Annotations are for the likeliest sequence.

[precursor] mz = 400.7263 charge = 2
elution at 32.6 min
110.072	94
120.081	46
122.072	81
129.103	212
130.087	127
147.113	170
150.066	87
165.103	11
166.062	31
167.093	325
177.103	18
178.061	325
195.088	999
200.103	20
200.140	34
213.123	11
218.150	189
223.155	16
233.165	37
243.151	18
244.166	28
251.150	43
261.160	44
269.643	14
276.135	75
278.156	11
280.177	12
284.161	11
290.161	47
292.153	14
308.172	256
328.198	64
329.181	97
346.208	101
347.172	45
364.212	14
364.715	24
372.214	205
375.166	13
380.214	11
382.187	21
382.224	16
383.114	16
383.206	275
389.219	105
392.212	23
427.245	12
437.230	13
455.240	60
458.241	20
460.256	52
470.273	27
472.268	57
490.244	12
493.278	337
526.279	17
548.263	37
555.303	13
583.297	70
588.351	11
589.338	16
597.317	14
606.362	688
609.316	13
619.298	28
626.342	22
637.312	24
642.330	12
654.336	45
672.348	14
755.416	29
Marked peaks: [(147.11, "y1 +K"), (218.15, "y2 +A"), (346.21, "y3 +Q"), (493.28, "y4 +F"), (606.36, "y5 +L"), (372.21, "y6^2 +H"), (195.09, "b2 +GH"), (308.17, "b3 +L"), (455.24, "b4 +F"), (583.30, "b5 +Q"), (292.15, "b5^2"), (654.34, "b6 +A"), (129.10, "y1-H2O"), (130.09, "y1-NH3"), (200.14, "y2-H2O"), (328.20, "y3-H2O"), (329.18, "y3-NH3"), (589.34, "y5-NH3"), (290.16, "b3-H2O"), (437.23, "b4-H2O"), (637.31, "b6-NH3"), (167.09, "a2"), (280.18, "a3"), (427.25, "a4"), (555.30, "a5"), (626.34, "a6"), (392.21, "p-NH3^2"), (200.10, "internal QA"), (223.16, "internal HL-CO"), (233.17, "internal LF-CO"), (251.15, "internal HL"), (261.16, "internal LF"), (276.14, "internal FQ"), (347.17, "internal FQA"), (389.22, "internal LFQ"), (460.26, "internal LFQA"), (526.28, "internal HLFQ"), (110.07, "H immonium"), (120.08, "F immonium")]
Best candidate: GHLFQAK
Reliability: secure
Theoretical neutral mass: 799.4341 Da
Precursor mass error: +5.0 ppm
Source protein: Protein kinase C zeta type (PRKCZ, Q05513)
Protein's organism: Homo sapiens
Residues whose order the peaks leave open: none

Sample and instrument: Sample source (organism): Homo sapiens. These are HCD spectra.